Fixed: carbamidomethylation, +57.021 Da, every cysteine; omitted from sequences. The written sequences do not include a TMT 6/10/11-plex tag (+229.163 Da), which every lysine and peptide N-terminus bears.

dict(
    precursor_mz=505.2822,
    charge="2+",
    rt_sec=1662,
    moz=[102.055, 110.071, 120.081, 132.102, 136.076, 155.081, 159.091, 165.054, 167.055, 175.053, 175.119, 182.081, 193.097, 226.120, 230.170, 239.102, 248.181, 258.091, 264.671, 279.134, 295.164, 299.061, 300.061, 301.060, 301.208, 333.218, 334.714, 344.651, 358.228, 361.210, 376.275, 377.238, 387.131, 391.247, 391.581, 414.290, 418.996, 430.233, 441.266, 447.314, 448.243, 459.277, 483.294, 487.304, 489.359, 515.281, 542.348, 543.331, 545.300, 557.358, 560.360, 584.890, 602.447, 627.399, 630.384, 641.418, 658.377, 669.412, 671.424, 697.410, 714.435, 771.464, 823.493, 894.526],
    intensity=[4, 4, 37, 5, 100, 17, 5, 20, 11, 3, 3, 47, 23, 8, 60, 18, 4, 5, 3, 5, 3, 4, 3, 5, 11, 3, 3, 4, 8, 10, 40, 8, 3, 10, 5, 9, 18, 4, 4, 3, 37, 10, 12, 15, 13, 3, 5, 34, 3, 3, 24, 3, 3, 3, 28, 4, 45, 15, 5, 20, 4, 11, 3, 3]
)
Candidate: MSPILGY
Posterior probability: 98%
Calculated mass: 1008.5517 Da; Mass error: -1.8 ppm; Explained intensity: 43%; Bonds covered: 6 of 6; Source protein: Glutathione S-transferase class-mu 26 kDa isozyme (P08515); Protein positions: 1-7; Organism: Schistosoma japonicum; Order not fixed by the main ion series: none
Assigned peaks: 136.076 (imm Y), 230.170 (cleaved tag), 182.081 (y1), 658.377 (b4), 448.243 (b2), 630.384 (a4), 239.102 (y2), 771.464 (b5), 361.210 (b1), 430.233 (b2-H2O), 545.300 (b3), 333.218 (a1)

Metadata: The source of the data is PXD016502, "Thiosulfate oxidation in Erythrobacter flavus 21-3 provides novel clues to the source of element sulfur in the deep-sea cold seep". Species of origin: Qipengyuania flava. Conditions of this sample: strain: 21-3; genome: CP032228; material: cells; genotype: wild type; medium: 2216E marine broth in artificial seawater. The peptides result from digestion with trypsin. Acquired on Q Exactive Plus with HCD.